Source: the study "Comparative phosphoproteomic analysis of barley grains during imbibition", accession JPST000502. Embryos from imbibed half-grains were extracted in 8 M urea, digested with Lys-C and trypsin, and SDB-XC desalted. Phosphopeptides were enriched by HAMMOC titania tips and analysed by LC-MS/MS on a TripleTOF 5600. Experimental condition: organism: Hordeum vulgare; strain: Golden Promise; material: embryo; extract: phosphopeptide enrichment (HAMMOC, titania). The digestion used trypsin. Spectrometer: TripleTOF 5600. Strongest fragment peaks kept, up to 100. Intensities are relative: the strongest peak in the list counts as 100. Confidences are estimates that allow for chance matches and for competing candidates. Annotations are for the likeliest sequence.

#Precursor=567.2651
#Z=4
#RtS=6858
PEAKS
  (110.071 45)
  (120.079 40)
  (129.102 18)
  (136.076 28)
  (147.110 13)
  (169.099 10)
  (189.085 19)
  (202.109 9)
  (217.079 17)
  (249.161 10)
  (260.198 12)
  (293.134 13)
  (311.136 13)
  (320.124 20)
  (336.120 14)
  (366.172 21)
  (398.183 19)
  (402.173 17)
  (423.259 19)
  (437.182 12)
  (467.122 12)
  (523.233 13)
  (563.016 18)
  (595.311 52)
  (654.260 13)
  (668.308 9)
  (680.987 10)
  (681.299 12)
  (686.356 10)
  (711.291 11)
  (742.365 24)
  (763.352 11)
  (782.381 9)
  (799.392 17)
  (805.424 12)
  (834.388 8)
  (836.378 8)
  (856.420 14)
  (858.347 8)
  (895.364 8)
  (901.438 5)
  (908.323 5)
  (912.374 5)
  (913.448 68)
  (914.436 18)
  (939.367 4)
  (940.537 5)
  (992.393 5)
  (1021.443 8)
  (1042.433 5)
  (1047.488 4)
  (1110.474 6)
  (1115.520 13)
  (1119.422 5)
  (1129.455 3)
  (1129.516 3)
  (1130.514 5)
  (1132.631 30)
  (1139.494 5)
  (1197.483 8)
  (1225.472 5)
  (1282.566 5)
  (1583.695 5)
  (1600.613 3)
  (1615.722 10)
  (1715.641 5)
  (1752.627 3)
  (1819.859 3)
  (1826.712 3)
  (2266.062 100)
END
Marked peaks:
147.110 y1
260.198 y2
423.259 y3
595.311 y5
742.365 y6
799.392 y7
856.420 y8
913.448 y9
1129.516 y11
1615.722 y16
836.378 b18++
129.102 y1-H2O
782.381 y7-NH3
668.308 b14-H2O++
563.016 parent-NH3++++
320.124 internal FGD
336.120 internal GDY
110.071 imm(H)
120.079 imm(F)
136.076 imm(Y)
Rank 1: KPSGGSHGGKDESEGGGFGDYLK [90%]
Precursor error: +0.7 ppm
Bonds covered: 10 of 22
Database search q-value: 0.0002
Precursor neutral mass: 2265.031 Da
Residues the ladder does not order: K1-H7, G8-E12, S13-E14, G19-D20